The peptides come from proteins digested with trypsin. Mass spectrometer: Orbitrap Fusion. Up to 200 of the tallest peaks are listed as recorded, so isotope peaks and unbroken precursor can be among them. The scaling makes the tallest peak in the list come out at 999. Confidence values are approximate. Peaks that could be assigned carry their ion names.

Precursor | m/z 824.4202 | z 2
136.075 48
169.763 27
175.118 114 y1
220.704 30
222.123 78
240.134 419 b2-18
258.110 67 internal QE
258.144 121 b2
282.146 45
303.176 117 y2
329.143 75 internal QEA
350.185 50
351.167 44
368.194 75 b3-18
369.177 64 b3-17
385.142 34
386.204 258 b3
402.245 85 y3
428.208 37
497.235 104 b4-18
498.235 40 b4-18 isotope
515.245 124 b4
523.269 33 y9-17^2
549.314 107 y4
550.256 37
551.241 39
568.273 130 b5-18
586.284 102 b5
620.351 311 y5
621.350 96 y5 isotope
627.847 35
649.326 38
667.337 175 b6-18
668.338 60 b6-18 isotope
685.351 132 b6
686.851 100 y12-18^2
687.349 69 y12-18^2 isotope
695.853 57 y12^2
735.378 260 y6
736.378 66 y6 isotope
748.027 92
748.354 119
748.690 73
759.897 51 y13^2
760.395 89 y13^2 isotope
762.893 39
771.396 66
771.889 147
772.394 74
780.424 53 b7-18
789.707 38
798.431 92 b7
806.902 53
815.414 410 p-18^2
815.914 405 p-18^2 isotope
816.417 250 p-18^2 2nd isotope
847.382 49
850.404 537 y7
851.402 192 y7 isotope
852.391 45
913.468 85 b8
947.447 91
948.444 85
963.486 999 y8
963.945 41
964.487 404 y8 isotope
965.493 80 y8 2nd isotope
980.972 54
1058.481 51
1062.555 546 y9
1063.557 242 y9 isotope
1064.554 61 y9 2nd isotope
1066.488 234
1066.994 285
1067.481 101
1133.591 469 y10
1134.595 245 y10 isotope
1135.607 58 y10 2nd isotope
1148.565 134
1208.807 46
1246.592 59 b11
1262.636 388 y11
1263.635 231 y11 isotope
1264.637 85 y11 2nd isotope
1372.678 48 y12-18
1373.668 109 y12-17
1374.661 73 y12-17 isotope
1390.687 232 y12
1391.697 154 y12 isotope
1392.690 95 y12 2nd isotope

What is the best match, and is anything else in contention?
{"EKQEAVLDDAFVQR": "confident"}